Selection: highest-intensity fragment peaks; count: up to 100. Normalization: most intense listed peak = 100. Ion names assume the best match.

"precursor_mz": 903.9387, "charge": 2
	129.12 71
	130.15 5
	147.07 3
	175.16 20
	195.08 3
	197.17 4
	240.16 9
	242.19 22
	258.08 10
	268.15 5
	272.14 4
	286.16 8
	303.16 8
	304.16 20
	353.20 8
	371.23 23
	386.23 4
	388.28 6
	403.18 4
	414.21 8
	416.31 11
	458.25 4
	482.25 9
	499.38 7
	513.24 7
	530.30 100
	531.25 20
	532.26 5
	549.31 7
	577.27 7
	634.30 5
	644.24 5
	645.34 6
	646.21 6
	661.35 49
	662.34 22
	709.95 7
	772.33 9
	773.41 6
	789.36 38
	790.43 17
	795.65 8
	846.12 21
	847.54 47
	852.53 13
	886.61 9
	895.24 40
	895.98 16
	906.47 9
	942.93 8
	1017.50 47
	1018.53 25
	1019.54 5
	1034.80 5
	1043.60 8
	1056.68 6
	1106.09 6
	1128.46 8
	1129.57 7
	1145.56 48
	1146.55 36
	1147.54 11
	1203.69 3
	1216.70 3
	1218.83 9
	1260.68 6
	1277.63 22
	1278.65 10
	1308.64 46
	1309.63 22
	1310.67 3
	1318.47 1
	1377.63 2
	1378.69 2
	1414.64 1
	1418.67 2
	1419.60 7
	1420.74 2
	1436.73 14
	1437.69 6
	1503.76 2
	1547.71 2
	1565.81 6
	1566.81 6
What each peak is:
| m/z | ion |
|---|---|
| 175.16 | y1 |
| 304.16 | y2 |
| 530.30 | y4 |
| 661.35 | y5 |
| 789.36 | y6 |
| 1017.50 | y8 |
| 1145.56 | y9 |
| 1308.64 | y10 |
| 1436.73 | y11 |
| 1565.81 | y12 |
| 847.54 | y13 2+ |
| 242.19 | b2 |
| 371.23 | b3 |
| 499.38 | b4 |
| 662.34 | b5 |
| 790.43 | b6 |
| 1277.63 | b10 |
| 1503.76 | b12 |
| 286.16 | y2-H2O |
| 513.24 | y4-NH3 |
| 1418.67 | y11-H2O |
| 1419.60 | y11-NH3 |
| 1547.71 | y12-H2O |
| 353.20 | b3-H2O |
| 482.25 | b4-NH3 |
| 645.34 | b5-NH3 |
| 1260.68 | b10-NH3 |
| 634.30 | a5 |
| 772.33 | y6-NH3 or b6-H2O |
| 895.24 | precursor-H2O 2+ |
| 531.25 | y4 M+1 |
| 1278.65 | b10 M+1 |
| 1309.63 | y10 M+1 |
| 1420.74 | y11-NH3 M+1 |
| 1437.69 | y11 M+1 |
| 1566.81 | y12 M+1 |
ID: LKEQYQDLQMPEER
Match confidence: 0.99
Mods: none
Theoretical neutral mass: 1805.8618 Da
Precursor error: +0.6 ppm
Share of listed intensity explained: 63%
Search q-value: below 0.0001
Taxon: Mus musculus
Order not shown by the fragments: D7-L8, P11-E12

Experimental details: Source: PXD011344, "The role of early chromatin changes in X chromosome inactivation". Organism: Mus musculus. Recorded for this sample: strain: TX1072 female embryonic stem cell line or derived clone; material: embryonic stem cell nuclear extract; extract: anti-FLAG immunoprecipitation, on-bead digest. The proteins were cleaved with trypsin. Fragment spectra were generated by HCD and measured on Orbitrap Fusion. Fragment m/z values are accurate only to about 0.5.